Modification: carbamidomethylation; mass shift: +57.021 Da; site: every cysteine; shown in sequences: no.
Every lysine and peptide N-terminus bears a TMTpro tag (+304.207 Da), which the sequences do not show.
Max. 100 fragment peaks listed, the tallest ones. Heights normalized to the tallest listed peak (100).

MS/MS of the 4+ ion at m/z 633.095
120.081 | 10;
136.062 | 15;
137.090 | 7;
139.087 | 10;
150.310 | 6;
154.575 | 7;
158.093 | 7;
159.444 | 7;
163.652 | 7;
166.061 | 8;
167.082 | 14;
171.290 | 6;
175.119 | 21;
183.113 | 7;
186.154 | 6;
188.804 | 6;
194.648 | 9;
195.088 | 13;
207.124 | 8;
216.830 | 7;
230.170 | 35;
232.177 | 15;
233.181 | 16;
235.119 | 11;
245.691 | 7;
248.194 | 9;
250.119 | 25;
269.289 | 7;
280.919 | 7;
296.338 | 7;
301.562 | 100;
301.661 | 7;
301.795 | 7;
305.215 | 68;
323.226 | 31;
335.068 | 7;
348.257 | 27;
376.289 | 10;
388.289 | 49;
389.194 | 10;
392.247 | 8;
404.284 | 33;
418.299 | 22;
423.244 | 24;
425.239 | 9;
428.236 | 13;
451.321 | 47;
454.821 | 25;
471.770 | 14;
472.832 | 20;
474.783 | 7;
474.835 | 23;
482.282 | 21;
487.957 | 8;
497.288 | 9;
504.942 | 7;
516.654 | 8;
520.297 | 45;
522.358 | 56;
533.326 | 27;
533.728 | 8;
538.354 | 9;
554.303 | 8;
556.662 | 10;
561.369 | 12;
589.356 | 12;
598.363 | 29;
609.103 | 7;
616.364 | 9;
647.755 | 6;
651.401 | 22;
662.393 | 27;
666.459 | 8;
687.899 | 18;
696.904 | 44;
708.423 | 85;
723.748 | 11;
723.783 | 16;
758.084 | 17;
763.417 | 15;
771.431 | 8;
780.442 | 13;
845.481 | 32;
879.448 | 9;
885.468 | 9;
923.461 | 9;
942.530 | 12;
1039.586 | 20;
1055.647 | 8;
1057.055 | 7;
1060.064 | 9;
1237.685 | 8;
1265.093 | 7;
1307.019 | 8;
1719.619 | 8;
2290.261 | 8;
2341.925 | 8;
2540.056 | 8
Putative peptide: VETEKQS(ph)PPHGEAK
Confidence: near certain, 99%
Mods: phosphorylation on S7
Calculated monoisotopic mass: 2528.3458 Da
Intensity explained: 39%
Bond coverage: 12 of 13
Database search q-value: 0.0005
Source protein: Brefeldin A-inhibited guanine nucleotide-exchange protein 1 (Arfgef1, G3X9K3)
Residues: 46-59
Species: Mus musculus
Identified fragments:
451.321 → y1
522.358 → y2
651.401 → y3
708.423 → y4
845.481 → y5
423.244 → y5^2+
942.530 → y6
471.770 → y6^2+
1039.586 → y7
520.297 → y7^2+
404.284 → b1
533.326 → b2
763.417 → b4
598.363 → b5^2+
662.393 → b6^2+
616.364 → b3-18
589.356 → b5-18^2+
696.904 → b7-98^2+
376.289 → a1
389.194 → internal PPHG
305.215 → cleaved tag

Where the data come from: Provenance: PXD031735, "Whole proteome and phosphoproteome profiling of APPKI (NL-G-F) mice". Species of origin: Mus musculus. The digestion used trypsin. For these measurements the instrument was Q Exactive HF and fragmentation was done by HCD.